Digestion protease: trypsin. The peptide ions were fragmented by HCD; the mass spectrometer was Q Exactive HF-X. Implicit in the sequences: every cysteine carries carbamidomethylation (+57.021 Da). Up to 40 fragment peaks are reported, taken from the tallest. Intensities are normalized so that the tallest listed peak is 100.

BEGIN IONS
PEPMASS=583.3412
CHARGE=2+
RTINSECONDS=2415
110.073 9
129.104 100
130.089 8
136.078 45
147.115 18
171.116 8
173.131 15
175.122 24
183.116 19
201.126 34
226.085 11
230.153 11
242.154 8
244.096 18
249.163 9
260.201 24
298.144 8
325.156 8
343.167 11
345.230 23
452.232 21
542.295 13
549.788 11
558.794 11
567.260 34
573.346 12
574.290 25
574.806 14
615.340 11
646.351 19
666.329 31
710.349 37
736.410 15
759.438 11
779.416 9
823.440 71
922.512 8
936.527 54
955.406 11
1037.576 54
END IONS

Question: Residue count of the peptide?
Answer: Number of residues: 10.

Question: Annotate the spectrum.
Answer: 175.122 y1, 345.230 y3, 573.346 y5, 736.410 y6, 823.440 y7, 936.527 y8, 1037.576 y9, 230.153 b2, 136.078 imm(Y)

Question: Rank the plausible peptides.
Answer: KTISYLDAVR (99%)

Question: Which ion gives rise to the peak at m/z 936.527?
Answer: Assignment for m/z 936.527: y8, i.e. the last 8 residues (ISYLDAVR), charge 1+.

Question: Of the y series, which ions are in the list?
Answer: y1, y3, y5, y6, y7, y8 and y9.

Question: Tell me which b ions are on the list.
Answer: b2.